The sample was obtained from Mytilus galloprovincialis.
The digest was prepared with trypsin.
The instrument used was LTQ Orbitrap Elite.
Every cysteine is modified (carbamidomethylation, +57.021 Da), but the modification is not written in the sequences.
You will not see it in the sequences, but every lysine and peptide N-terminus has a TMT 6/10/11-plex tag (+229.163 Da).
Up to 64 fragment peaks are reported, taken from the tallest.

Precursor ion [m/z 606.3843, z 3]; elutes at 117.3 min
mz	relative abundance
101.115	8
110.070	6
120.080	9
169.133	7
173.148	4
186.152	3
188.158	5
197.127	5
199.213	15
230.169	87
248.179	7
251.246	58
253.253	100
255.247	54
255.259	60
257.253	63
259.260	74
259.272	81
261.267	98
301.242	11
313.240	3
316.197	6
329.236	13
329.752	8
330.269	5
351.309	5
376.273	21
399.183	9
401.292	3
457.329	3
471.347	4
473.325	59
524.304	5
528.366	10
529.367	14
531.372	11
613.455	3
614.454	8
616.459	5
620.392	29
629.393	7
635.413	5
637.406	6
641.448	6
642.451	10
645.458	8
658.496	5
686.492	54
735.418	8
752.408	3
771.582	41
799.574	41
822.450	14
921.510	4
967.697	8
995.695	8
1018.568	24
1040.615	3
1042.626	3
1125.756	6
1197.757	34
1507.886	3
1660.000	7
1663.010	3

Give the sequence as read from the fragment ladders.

Precursor neutral mass is 1816.131 Da (m/z 606.3843, charge state 3+).

Beginning at water plus a proton (19.018), read the y ions from the C-terminus:
y1 376.273: +357.255 = K(+229.16)
y2 473.325: +97.052 = P
y3 620.392: +147.067 = F
y4 735.418: +115.026 = D
y5 822.450: +87.032 = S
y6 921.510: +99.060 = V
y7 1018.568: +97.058 = P
Last y -> MH+ (whole peptide): 798.57 = residues not identified by this step

b series, N-terminal residue first, counted from a proton (1.007):
b1 329.236: +328.229 = V with the terminal +229.16
b2 686.492: +357.256 = K(+229.16)
b3 799.574: +113.082 = L/I
b5 995.695: +196.121 = possibly P + V (order not shown)
b7 1197.757: +202.062 = possibly A + M, or D + S (order not shown)
What is left from the last b ion to MH+ less water: 601.37 = residues not identified by this step

Matched peptide: VKIPVSDFPK. Calculated mass: 1816.143 Da. The ladders do not distinguish L from I.

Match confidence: 0.99
Peak labels:
y1 376.273
y2 473.325
y3 620.392
y4 735.418
y5 822.450
y6 921.510
y7 1018.568
b1 329.236
b2 686.492
b3 799.574
b5 995.695
b7 1197.757
a1 301.242
a2 658.496
a3 771.582
a5 967.697
internal PVSD 399.183
Imm-F 120.080
tag ion 230.169